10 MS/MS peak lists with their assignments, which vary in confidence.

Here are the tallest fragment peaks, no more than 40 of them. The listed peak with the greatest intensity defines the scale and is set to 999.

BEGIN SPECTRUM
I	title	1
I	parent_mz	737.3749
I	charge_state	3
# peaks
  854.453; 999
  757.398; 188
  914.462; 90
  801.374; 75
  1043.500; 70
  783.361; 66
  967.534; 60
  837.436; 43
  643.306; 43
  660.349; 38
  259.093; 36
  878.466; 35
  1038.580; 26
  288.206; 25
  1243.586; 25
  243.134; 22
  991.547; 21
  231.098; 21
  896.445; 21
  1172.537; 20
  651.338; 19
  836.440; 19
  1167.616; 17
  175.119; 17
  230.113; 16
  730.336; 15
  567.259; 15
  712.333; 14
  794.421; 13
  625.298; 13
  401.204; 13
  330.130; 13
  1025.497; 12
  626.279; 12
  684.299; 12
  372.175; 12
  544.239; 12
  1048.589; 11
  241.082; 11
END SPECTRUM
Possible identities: {"TQGQEVSALEEALPPGWEIR": "99%"}
Modifications: none
Monoisotopic mass: 2209.1015 Da
Organism: Trichoplusia ni
Precursor neutral mass: 2209.103 Da
Explained peaks: 175.119 = y(1), 230.113 = b(2), 231.098 = int(EE-28), 241.082 = int(EE-18), 243.134 = int(LE), 259.093 = int(EE), 288.206 = y(2), 330.130 = int(EEA), 372.175 = int(LEE), 401.204 = int(SALE), 544.239 = b(5), 567.259 = int(PPGWE), 625.298 = b(6)-18, 626.279 = b(6)-17, 643.306 = b(6), 660.349 = y(5), 712.333 = b(7)-18, 730.336 = b(7), 757.398 = y(6), 783.361 = b(8)-18, 801.374 = b(8), 836.440 = y(7)-18, 837.436 = y(7)-17, 854.453 = y(7), 896.445 = b(9)-18, 914.462 = b(9), 967.534 = y(8), 1025.497 = b(10)-18, 1038.580 = y(9), 1043.500 = b(10), 1167.616 = y(10), 1172.537 = b(11), 1243.586 = b(12)

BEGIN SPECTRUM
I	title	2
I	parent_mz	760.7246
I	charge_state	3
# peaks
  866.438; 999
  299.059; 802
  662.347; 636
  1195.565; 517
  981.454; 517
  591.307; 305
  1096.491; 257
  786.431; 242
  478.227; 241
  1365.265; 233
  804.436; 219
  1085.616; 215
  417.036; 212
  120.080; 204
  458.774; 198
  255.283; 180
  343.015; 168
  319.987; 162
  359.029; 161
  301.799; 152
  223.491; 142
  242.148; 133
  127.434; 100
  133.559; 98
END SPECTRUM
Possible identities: {"INPQHTIPAIVDDGFALSESR": "90%"}
Modifications: none
Monoisotopic mass: 2279.1546 Da
Organism: Trichoplusia ni
Precursor neutral mass: 2279.152 Da
Explained peaks: 120.080 = immonium F, 478.227 = y(4), 591.307 = y(5), 662.347 = y(6), 786.431 = b(7)-18, 804.436 = b(7), 866.438 = y(8), 981.454 = y(9), 1085.616 = b(10), 1096.491 = y(10), 1195.565 = y(11)

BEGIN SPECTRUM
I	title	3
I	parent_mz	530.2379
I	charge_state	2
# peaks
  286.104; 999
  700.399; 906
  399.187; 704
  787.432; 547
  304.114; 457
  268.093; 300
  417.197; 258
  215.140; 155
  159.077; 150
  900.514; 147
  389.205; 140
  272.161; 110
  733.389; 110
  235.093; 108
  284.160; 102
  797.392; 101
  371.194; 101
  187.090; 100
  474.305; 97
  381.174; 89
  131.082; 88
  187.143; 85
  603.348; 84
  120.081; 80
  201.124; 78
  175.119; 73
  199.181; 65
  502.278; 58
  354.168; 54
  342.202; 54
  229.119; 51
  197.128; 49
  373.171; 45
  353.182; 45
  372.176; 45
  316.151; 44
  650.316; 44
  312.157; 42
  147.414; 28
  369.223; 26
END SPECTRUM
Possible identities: {"MMFLDQM(+15.99)K": "90%"}
Modifications: oxidation on M7
Monoisotopic mass: 1058.4599 Da
Precursor neutral mass: 1058.461 Da
Explained peaks: 120.081 = immonium F, 235.093 = a(2), 650.316 = y(5), 733.389 = y(6)-64, 797.392 = y(6)

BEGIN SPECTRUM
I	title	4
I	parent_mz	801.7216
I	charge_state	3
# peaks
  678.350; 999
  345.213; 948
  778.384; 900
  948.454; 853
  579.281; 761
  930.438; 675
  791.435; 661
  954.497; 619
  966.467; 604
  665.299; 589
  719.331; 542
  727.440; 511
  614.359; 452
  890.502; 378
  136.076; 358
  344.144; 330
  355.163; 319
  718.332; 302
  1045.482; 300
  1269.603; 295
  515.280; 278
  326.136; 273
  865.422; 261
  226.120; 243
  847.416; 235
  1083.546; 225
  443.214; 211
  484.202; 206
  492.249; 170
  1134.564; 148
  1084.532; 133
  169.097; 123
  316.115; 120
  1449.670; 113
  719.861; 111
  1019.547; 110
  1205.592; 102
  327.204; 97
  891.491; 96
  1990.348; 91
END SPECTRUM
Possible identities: {"GNNLHEISTPAGEEYLVSM(+15.99)PTK": "99%"}
Modifications: oxidation on M19
Monoisotopic mass: 2402.1424 Da
Organism: Trichoplusia ni
Precursor neutral mass: 2402.143 Da
Explained peaks: 136.076 = immonium Y, 169.097 = int(PA), 226.120 = int(PAG), 316.115 = int(GEE), 327.204 = y(3)-18, 345.213 = y(3), 355.163 = int(PAGE), 484.202 = int(PAGEE), 492.249 = y(4), 515.280 = y(5)-64, 579.281 = y(5), 665.299 = b(6), 678.350 = y(6), 727.440 = y(7)-64, 778.384 = b(7), 791.435 = y(7), 865.422 = b(8), 890.502 = y(8)-64, 948.454 = b(9)-18, 954.497 = y(8), 966.467 = b(9), 1019.547 = y(9)-64, 1083.546 = y(9), 1134.564 = b(11), 1269.603 = y(11), 1449.670 = b(14)

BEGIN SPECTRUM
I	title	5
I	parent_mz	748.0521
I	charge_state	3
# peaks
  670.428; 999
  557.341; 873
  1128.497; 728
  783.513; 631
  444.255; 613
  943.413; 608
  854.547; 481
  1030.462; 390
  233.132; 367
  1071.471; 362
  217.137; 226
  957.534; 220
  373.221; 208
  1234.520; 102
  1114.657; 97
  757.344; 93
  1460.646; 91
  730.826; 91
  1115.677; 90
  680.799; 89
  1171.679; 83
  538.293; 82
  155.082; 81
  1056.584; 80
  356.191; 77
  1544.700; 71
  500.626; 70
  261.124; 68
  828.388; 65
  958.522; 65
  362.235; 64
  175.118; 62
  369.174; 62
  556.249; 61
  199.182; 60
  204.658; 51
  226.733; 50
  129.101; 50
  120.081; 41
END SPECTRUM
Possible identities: {"NERLEDADQGPYAIILAPTR": "99%"}
Modifications: none
Monoisotopic mass: 2241.1390 Da
Precursor neutral mass: 2241.134 Da
Explained peaks: 155.082 = int(GP), 175.118 = y(1), 261.124 = int(PY), 356.191 = y(3)-17, 373.221 = y(3), 444.255 = y(4), 557.341 = y(5), 670.428 = y(6), 757.344 = b(6), 783.513 = y(7), 828.388 = b(7), 854.547 = y(8), 943.413 = b(8), 1071.471 = b(9), 1114.657 = y(10), 1128.497 = b(10), 1171.679 = y(11)

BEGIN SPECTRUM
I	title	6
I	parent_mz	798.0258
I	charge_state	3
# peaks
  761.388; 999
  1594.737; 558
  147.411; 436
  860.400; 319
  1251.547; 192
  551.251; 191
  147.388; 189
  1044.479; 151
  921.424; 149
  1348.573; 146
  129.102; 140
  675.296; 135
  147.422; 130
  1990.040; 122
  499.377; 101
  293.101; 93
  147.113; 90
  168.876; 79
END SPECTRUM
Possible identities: {"ATDTDKVEPSPSDQC(+57.02)PLSEGMK": "90%"}
Modifications: carbamidomethylation on C15
Monoisotopic mass: 2391.0570 Da
Organism: Trichoplusia ni
Precursor neutral mass: 2391.056 Da
Explained peaks: 129.102 = y(1)-18, 147.113 = y(1), 551.251 = y(5), 761.388 = y(7), 860.400 = b(8), 921.424 = y(8), 1044.479 = b(10), 1251.547 = y(11), 1348.573 = y(12)

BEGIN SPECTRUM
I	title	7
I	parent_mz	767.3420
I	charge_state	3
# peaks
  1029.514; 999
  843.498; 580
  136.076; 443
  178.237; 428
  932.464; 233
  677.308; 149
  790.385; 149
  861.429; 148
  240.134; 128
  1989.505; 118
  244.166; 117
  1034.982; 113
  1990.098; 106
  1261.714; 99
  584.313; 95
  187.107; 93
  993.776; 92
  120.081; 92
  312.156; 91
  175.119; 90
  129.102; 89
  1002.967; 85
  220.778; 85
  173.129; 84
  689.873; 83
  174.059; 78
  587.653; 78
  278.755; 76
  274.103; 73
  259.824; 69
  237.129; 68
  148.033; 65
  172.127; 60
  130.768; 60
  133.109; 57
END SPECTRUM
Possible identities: {"DVM(+15.99)DMNNLSYAPAALDMQQR selected as M+1": "90%"}
Modifications: oxidation on M3
Monoisotopic mass: 2298.0079 Da
Precursor neutral mass: 2299.004 Da (M+1 peak)
Explained peaks: 136.076 = immonium Y, 175.119 = y(1), 187.107 = a(2), 240.134 = int(APA), 677.308 = y(5), 790.385 = y(6), 861.429 = y(7), 932.464 = y(8), 1029.514 = y(9)

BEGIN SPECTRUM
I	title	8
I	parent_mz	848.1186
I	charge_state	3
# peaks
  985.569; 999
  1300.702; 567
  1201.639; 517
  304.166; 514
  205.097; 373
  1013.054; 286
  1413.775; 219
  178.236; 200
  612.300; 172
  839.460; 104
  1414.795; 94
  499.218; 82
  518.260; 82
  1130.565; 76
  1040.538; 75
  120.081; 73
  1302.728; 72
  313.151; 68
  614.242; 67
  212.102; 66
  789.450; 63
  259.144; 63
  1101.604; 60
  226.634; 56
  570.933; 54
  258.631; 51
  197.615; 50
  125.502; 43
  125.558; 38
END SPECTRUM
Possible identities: {"FGVVDPNTGEIIVTDPVTGKQEVK": "90%"}
Modifications: none
Monoisotopic mass: 2541.3326 Da
Organism: Trichoplusia ni
Precursor neutral mass: 2541.334 Da
Explained peaks: 120.081 = immonium F, 205.097 = b(2), 212.102 = int(PN), 304.166 = b(3), 313.151 = int(PNT), 499.218 = int(PNTGE), 518.260 = b(5), 612.300 = int(PNTGEI), 789.450 = y(7), 985.569 = y(9), 1013.054 = y(19)^2, 1201.639 = y(11), 1300.702 = y(12), 1413.775 = y(13)

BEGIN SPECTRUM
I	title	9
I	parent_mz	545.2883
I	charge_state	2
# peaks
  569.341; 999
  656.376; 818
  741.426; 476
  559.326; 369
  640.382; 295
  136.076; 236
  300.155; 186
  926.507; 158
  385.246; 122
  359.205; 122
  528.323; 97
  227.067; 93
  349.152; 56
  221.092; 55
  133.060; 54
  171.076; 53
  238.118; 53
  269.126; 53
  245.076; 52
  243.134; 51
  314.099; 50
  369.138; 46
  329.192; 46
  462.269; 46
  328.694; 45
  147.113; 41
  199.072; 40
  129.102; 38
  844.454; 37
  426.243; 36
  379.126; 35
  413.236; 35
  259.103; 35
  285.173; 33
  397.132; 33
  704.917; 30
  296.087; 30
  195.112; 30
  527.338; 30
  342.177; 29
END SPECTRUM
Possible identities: {"YGQTAPLPSR": "99%"}
Modifications: none
Monoisotopic mass: 1088.5615 Da
Organism: Trichoplusia ni
Precursor neutral mass: 1088.562 Da
Explained peaks: 136.076 = immonium Y, 221.092 = b(2), 285.173 = y(5)^2, 342.177 = y(3)-17, 349.152 = b(3), 359.205 = y(3), 426.243 = y(8)-18^2, 569.341 = y(5), 640.382 = y(6), 741.426 = y(7), 926.507 = y(9)

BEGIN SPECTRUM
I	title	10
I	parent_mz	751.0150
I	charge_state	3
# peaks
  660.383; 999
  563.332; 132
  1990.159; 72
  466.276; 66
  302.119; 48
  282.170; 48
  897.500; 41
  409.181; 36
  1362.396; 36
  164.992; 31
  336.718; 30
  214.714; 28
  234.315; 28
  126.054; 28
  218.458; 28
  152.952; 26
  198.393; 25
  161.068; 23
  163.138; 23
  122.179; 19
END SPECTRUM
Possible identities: {"ENAPQHGEGAGAGGGPGM(+15.99)PPPPPR": "60%", "other": "40%"}
Precursor neutral mass: 2250.023 Da
Explained peaks: 282.170 = y(5)^2, 302.119 = int(PGM(+15.99)), 466.276 = y(4), 563.332 = y(5), 660.383 = y(6), 897.500 = y(9)-64

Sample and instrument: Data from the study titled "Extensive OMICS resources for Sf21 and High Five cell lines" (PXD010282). Species in the dataset: Spodoptera frugiperda and Trichoplusia ni. For digestion, trypsin was used. Fragments with a clear isotope pattern were recalculated as singly charged ions.